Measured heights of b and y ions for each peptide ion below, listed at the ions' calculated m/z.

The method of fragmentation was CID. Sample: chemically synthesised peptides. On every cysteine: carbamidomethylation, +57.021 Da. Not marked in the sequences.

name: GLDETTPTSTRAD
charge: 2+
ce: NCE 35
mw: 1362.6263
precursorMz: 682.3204
m/z;rel. int.;label
286.140;2;b3
361.183;5;y3
415.182;3;b4
462.231;7;y4
516.230;9;b5
539.754;1;y10++
549.263;8;y5
580.283;4;b11++
597.268;10;y11++
615.802;13;b12++
617.278;28;b6
650.310;9;y6
747.363;100;y7
815.378;3;b8
848.411;31;y8
902.410;4;b9
949.458;15;y9
1003.458;3;b10
1078.501;3;y10
1159.559;3;b11
1193.528;2;y11

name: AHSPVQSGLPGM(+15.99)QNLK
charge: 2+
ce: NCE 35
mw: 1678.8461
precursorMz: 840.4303
m/z;rel. int.;label
260.197;2;y2
296.135;13;b3
374.240;3;y3
492.257;3;b5
502.298;2;y4
620.315;6;b6
649.334;1;y5
653.814;2;b13++
692.866;12;y13++
706.355;4;y6
707.347;7;b7
710.836;2;b14++
736.382;44;y14++
764.369;5;b8
767.378;8;b15++
803.408;100;y7
804.912;32;y15++
877.453;67;b9
916.492;7;y8
973.514;14;y9
974.505;6;b10
1060.546;18;y10
1178.562;3;b12
1188.604;7;y11
1287.673;1;y12
1306.621;5;b13
1384.725;55;y13
1420.664;1;b14
1471.757;20;y14
1533.748;2;b15

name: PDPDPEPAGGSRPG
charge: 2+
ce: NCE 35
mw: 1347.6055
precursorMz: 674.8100
m/z;rel. int.;label
213.087;9;b2
301.156;3;y7++
349.683;3;y8++
425.167;24;b4
462.730;16;y10++
473.247;2;y5
520.244;2;y11++
530.268;3;y6
568.770;100;y12++
588.768;3;b12++
601.305;1;y7
626.284;7;y13++
651.262;6;b6
698.358;23;y8
819.352;1;b8
827.401;2;y9
924.453;68;y10
1039.480;2;y11
1136.533;8;y12

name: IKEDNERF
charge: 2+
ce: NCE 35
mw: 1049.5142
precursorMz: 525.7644
m/z;rel. int.;label
242.186;13;b2
243.632;1;b4++
322.187;5;y2
371.229;7;b3
443.225;8;b7++
451.230;3;y3
469.222;65;y7++
486.256;9;b4
565.273;15;y4
680.300;18;y5
729.341;2;b6
809.342;100;y6
937.437;2;y7

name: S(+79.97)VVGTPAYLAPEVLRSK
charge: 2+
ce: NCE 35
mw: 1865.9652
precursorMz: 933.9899
m/z;rel. int.;label
366.142;4;b3
390.246;5;y3
503.330;7;y4
524.212;2;b5
602.398;11;y5
672.388;55;y12++
692.302;1;b7
722.912;16;y13++
731.441;2;y6
751.422;70;y14++
800.956;51;y15++
828.494;100;y7
850.491;25;y16++
855.365;18;b8
860.937;2;b16++
899.531;53;y8
1012.615;25;y9
1039.486;2;b10
1175.678;19;y10
1246.715;3;y11
1343.768;67;y12
1444.816;2;y13
1501.837;9;y14
1633.835;1;b15